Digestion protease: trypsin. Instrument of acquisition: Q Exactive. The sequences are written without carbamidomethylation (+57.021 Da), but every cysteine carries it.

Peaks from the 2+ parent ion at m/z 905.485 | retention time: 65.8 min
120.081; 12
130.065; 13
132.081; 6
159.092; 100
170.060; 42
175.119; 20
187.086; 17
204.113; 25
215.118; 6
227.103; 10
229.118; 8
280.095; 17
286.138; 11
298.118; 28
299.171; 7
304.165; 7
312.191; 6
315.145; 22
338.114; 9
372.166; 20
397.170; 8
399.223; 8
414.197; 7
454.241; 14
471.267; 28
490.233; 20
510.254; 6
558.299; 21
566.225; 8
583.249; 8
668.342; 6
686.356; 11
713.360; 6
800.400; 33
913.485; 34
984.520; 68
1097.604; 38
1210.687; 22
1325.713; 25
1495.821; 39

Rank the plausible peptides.
WQGLDLLALNQSPAQR (prob. 0.99)

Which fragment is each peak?
175.119 y1, 471.267 y4, 558.299 y5, 686.356 y6, 800.400 y7, 913.485 y8, 984.520 y9, 1097.604 y10, 1210.687 y11, 1325.713 y12, 1495.821 y14, 315.145 b2, 372.166 b3, 713.360 b6, 454.241 y4-NH3, 668.342 y6-H2O, 298.118 b2-NH3, 583.249 b5-NH3, 229.118 int. LD, 286.138 int. GLD, 299.171 int. QGL, 399.223 int. GLDL, 414.197 int. QGLD, 159.092 imm(W)

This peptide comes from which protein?
Long-chain-fatty-acid CoA ligase (Synpcc7942_0918, Q31PS1), residues 337 to 352 (shared; other genes: 1).